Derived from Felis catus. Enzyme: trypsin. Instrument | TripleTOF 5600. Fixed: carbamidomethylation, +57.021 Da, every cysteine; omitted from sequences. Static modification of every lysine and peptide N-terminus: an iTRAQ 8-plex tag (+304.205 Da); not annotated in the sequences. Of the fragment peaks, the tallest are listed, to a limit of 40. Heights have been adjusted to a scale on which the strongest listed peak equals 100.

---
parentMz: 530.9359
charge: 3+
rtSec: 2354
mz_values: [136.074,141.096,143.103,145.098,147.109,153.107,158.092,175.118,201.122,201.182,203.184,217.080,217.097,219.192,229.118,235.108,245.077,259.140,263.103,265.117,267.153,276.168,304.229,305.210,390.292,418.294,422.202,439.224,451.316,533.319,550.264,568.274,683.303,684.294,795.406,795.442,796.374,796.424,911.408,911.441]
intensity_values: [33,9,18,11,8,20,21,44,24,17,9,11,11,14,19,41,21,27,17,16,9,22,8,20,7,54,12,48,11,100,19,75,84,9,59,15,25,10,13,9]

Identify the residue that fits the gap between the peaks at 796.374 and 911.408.
Between the peaks lies a gap of 115.034, matching aspartate (D), for which the residue mass is 115.027.

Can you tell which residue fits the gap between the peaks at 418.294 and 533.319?
They sit 115.025 apart, and that matches aspartate (D) (residue mass 115.027).

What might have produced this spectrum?
IDFDLDEYTR, probability 0.99

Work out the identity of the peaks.
- y1+ +R, 175.118
- y2+ +T, 276.168
- y3+ +Y, 439.224
- y4+ +E, 568.274
- y5+ +D, 683.303
- y6+ +L, 796.374
- y7+ +D, 911.408
- b1+ +I, 418.294
- b2+ +D, 533.319
- b4+ +FD, 795.406
- y1-NH3+, 158.092
- y2-NH3+, 259.140
- y3-NH3+, 422.202
- y4-H2O+, 550.264
- internal DL-CO, 201.122
- internal DE-CO, 217.080
- internal DL, 229.118
- internal DF-CO, 235.108
- internal DE, 245.077
- internal DF, 263.103
- internal YT, 265.117
- imm. Y, 136.074
- intact tag, 305.210